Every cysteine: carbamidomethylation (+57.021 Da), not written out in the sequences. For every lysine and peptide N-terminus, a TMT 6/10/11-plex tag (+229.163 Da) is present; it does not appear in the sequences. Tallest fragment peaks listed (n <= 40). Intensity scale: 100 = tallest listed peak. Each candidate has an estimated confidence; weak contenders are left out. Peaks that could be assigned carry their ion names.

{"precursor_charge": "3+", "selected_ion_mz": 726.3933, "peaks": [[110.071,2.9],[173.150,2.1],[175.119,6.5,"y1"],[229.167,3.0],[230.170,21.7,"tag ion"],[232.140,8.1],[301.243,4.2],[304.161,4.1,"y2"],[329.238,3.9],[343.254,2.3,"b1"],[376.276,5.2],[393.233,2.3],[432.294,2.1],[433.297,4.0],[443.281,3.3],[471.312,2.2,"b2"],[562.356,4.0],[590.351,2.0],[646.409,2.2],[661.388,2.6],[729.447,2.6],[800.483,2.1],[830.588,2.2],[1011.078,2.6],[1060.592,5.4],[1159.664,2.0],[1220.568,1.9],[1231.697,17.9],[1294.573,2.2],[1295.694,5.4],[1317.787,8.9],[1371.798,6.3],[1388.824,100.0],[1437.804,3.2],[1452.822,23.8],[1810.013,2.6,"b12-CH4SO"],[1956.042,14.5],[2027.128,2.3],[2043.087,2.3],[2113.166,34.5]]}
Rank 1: LQQAQEM[Oxidation]LKEAEER [0.90]
Elemental formula: C86[13C]8H159N23[15N]2O31S
Theoretical neutral mass: 2176.1564 Da
Error: +0.8 ppm
Backbone bonds with an ion: 4 of 13
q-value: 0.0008
Taxon: Homo sapiens
Observed mass: 2176.158 Da

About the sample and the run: The sample under study is from Homo sapiens. Conditions of this sample: material: esophageal biopsy; multiplexed: Barrett's esophagus, paired adjacent normal and non-Barrett's control biopsies. The digesting enzyme was trypsin. Data were collected on Q Exactive HF-X. Fragments with a clear isotope pattern were recalculated as singly charged ions.